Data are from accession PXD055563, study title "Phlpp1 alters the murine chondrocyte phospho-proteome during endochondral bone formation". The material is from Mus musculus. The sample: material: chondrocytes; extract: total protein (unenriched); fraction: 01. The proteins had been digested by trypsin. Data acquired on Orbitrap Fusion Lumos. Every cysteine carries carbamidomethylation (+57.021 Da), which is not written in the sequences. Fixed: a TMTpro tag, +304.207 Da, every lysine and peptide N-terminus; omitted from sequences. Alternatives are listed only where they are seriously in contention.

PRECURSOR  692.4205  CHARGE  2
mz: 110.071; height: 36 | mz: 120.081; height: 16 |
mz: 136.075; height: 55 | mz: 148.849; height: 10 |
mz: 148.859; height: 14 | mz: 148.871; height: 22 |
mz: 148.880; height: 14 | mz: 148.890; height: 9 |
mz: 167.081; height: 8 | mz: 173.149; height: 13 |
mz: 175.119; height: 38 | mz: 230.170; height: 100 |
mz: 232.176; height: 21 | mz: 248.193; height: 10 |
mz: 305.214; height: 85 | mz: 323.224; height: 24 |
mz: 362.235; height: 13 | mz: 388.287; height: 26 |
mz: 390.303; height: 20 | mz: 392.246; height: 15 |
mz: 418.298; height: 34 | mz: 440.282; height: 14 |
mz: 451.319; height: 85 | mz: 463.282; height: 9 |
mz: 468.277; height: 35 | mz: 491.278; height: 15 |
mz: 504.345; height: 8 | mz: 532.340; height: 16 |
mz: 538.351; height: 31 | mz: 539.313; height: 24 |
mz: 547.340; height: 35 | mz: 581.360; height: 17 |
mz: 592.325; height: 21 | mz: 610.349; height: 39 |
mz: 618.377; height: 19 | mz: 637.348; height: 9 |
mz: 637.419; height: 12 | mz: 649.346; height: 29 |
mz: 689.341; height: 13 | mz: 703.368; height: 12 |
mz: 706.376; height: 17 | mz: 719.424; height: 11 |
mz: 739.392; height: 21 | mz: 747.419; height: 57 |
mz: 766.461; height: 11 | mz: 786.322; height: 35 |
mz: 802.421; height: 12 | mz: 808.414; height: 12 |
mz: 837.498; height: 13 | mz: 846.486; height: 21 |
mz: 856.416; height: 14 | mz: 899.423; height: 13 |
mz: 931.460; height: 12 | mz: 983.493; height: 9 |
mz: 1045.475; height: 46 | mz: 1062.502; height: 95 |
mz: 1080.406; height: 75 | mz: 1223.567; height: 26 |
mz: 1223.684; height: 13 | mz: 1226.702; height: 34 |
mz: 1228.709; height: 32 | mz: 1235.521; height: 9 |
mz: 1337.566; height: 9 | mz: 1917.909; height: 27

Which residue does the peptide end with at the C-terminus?
K, lysine.

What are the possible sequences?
{"LEAEVSK": "99%"}

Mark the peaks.
- 305.214: whole tag
- 390.303: a1+
- 418.298: b1+
- 451.319: y1+
- 538.351: y2+
- 547.340: b2+
- 618.377: b3+
- 637.419: y3+
- 719.424: a4+
- 747.419: b4+
- 766.461: y4+
- 837.498: y5+
- 846.486: b5+

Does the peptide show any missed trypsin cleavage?
None were missed.

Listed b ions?
b1, b2, b3, b4 and b5.

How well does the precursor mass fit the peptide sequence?
Calculated m/z 692.4206 implies an error of -0.1 ppm.

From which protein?
Protein diaphanous homolog 1 (Diaph1, O08808), residues 528 to 534; number of other genes with the same peptide: 1.